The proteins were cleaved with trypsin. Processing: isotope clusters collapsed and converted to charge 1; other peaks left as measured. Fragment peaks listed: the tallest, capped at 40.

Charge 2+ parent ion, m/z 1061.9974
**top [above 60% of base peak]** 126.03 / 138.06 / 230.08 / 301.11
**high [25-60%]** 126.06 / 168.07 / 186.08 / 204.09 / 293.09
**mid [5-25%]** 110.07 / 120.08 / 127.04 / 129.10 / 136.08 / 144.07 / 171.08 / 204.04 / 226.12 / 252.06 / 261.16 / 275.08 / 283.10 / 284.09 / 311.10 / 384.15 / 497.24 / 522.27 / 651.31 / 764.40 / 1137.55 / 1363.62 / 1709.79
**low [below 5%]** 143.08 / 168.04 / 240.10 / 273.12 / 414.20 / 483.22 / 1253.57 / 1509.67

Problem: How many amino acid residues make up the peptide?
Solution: It contains 19 residues.

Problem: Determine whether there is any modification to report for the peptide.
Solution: No reportable modification.

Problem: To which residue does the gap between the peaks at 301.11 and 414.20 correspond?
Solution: The gap equals 113.09 and corresponds to leucine or isoleucine (L/I), which has a residue mass of 113.08.

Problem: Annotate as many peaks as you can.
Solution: 301.11 [b3], 230.08 [b2], 129.10 [y1-H2O], 651.31 [y5], 1137.55 [y10], 522.27 [y4], 261.16 [y2], 497.24 [b5-H2O], 284.09 [b3-NH3], 1709.79 [y15], 120.08 [immonium F], 283.10 [b3-H2O], 1363.62 [y12-NH3], 764.40 [y6], 414.20 [b4], 273.12 [a3], 1509.67 [y13]

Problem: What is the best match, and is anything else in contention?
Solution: NDAITVEQDSSQALENFNK, probability 0.99

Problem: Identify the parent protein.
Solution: Uncharacterized protein (A0A913YIA6), residues 192 to 210.

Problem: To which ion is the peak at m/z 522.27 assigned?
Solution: The m/z 522.27 peak is y4, meaning the last 4 residues (NFNK), charge 1+.

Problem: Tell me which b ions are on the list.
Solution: b2, b3 and b4.